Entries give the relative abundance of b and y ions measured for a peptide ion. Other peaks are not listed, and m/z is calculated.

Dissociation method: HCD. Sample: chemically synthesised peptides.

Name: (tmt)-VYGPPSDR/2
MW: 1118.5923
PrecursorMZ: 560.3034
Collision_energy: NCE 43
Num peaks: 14
175.12 999 y1
290.15 60 y2
329.24 500 b1
377.18 20 y3
396.19 20 y7++
474.23 50 y4
492.30 240 b2
549.32 869 b3
571.28 110 y5
628.30 150 y6
646.38 30 b4
791.37 240 y7
830.46 20 b6
945.49 80 b7

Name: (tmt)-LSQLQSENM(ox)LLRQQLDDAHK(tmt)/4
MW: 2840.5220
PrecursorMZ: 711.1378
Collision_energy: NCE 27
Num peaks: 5
257.17 999 y2++
292.69 999 y3++
350.20 999 y4++
376.28 500 y1
513.33 500 y2

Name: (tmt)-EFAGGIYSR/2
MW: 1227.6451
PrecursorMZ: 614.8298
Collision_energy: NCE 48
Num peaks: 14
175.12 829 y1
262.15 170 y2
359.21 859 b1
425.21 120 y3
506.28 480 b2
538.30 30 y4
577.32 270 b3
595.32 40 y5
634.34 480 b4
652.34 90 y6
691.36 999 b5
723.38 90 y7
804.45 100 b6
870.45 150 y8

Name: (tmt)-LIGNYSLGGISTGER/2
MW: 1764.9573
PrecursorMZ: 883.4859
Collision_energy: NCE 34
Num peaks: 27
175.12 330 y1
304.16 10 y2
343.25 999 b1
361.18 60 y3
456.34 470 b2
462.23 60 y4
513.36 140 b3
549.26 90 y5
627.40 190 b4
662.35 20 y6
719.37 50 y7
776.39 140 y8
790.47 140 b5
877.50 160 b6
889.47 80 y9
976.51 140 y10
990.58 90 b7
1047.60 60 b8
1104.63 120 b9
1139.57 90 y11
1217.71 80 b10
1253.61 80 y12
1304.74 30 b11
1310.63 340 y13
1405.79 20 b12
1423.72 290 y14
1591.85 60 b14